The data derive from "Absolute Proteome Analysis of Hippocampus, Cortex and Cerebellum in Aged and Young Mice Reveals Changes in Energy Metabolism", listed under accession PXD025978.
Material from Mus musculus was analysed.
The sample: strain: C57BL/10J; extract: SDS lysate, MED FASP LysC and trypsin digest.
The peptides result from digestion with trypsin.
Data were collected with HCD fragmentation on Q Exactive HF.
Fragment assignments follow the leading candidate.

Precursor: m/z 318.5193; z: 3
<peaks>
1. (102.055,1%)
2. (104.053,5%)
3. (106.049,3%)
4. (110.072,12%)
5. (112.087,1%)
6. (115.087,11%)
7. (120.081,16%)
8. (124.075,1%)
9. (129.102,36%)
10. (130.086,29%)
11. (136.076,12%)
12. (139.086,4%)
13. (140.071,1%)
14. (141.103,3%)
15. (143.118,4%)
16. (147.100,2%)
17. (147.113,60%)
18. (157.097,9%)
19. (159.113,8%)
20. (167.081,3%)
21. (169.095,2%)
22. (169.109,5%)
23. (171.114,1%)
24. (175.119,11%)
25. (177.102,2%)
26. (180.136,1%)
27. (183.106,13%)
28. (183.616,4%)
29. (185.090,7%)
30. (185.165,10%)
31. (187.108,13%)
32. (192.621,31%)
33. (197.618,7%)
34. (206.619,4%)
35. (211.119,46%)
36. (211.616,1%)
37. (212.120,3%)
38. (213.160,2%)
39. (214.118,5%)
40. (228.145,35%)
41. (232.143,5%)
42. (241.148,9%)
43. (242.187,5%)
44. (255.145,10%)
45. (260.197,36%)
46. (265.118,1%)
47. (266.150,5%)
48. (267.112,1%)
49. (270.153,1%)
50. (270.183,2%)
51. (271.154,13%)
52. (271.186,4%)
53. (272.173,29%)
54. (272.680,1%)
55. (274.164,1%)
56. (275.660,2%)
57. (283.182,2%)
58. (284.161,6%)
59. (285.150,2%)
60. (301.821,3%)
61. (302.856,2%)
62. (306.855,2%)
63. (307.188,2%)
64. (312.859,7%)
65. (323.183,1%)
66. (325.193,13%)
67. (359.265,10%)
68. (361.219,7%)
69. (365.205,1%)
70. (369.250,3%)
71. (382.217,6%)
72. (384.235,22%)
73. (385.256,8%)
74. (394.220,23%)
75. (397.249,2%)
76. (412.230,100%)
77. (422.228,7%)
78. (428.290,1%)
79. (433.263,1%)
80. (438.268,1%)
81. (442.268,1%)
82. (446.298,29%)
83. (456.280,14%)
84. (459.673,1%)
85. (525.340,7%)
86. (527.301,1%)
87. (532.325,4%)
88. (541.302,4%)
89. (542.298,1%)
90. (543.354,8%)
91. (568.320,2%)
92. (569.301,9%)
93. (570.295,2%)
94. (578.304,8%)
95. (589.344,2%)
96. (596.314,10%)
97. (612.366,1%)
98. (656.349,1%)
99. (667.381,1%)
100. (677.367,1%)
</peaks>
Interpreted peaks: y1 (175.119); y2 (272.173); y3 (385.256); y4 (532.325); y5 (589.344); b2 (228.145); b3 (365.205); b3^2 (183.106); b4 (422.228); b4^2 (211.616); b5 (569.301); b5^2 (285.150); y2-NH3 (255.145); b2-NH3 (211.119); a5 (541.302); imm H (110.072); imm R-NH3 (112.087); imm F (120.081); b2-NH3 13C (212.120)
Suggested sequence: ARHGFLPR
Est. probability: 99%
Lower-ranked matches: -
Cleavages seen: 6 of 7
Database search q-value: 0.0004
Protein: Myelin basic protein (Mbp, P04370)
Residues: 156-163
Species: Mus musculus
Observed mass: 952.536 Da